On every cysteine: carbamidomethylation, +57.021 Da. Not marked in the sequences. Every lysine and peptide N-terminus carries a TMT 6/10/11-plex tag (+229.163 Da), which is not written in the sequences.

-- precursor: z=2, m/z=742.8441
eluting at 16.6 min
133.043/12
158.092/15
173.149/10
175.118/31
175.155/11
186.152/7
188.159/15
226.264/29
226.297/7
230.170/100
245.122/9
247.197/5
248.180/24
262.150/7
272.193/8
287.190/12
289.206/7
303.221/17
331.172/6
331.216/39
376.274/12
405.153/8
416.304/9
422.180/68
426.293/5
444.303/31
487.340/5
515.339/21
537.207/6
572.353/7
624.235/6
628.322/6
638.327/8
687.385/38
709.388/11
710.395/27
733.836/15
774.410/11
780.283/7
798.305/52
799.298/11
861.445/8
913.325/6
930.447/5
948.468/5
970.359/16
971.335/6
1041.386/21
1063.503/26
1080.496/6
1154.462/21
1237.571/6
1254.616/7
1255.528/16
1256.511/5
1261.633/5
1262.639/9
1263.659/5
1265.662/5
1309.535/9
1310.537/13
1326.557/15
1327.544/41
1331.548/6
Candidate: TLAGDSSSDCSR
Confidence: confident
Next best: none close
Modifications: only the fixed ones | Elemental formula: C54[13C]4H98N17[15N]O25S | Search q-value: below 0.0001 | Protein match: Lysine-specific demethylase 2A (KDM2A, Q9Y2K7) | Position in protein: 420-431 | Organism: Homo sapiens
Fragment assignments: 175.118 = y1 +R, 262.150 = y2 +S, 422.180 = y3 +C, 537.207 = y4 +D, 624.235 = y5 +S, 798.305 = y7 +SS, 913.325 = y8 +D, 970.359 = y9 +G, 1041.386 = y10 +A, 1154.462 = y11 +L, 331.216 = b1 +T, 444.303 = b2 +L, 515.339 = b3 +A, 572.353 = b4 +G, 687.385 = b5 +D, 774.410 = b6 +S, 861.445 = b7 +S, 948.468 = b8 +S, 1063.503 = b9 +D, 158.092 = y1-NH3, 245.122 = y2-NH3, 405.153 = y3-NH3, 780.283 = y7-H2O, 426.293 = b2-H2O, 303.221 = a1, 416.304 = a2, 487.340 = a3, 733.836 = precursor-H2O^2+, 133.043 = Imm-C(cam), 230.170 = whole tag

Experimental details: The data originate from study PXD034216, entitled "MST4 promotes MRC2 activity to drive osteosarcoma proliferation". This one is from Homo sapiens. Digested with trypsin. Tandem mass spectra were obtained on Orbitrap Fusion by means of HCD fragmentation.